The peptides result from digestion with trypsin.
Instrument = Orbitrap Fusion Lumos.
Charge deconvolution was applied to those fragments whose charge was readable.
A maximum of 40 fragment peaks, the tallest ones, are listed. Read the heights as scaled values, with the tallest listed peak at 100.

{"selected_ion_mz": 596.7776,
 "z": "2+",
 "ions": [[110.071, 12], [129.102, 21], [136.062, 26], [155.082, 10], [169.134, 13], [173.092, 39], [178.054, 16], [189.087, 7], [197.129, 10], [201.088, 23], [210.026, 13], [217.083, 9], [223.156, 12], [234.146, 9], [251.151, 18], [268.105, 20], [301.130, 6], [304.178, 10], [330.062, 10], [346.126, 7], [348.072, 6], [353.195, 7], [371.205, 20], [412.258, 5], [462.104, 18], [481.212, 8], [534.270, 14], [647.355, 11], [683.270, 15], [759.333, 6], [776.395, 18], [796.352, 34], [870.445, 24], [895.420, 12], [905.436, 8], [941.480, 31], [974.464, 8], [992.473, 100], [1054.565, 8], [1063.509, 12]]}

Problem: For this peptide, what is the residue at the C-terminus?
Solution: Lysine, i.e. K.

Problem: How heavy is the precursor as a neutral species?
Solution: 1191.541 Da, where the mass equals 2 times (m/z − 1.00728).

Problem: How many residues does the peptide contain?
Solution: 10 residues in total.

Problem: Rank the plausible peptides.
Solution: AESEELYHSK
Reliability: 99%

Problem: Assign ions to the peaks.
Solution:
234.146 y2
371.205 y3
534.270 y4
647.355 y5
776.395 y6
905.436 y7
992.473 y8
201.088 b2
129.102 y1-H2O
353.195 y3-H2O
974.464 y8-H2O
173.092 a2
189.087 ES-CO internal
217.083 ES internal
301.130 YH internal
346.126 ESE internal
110.071 imm. H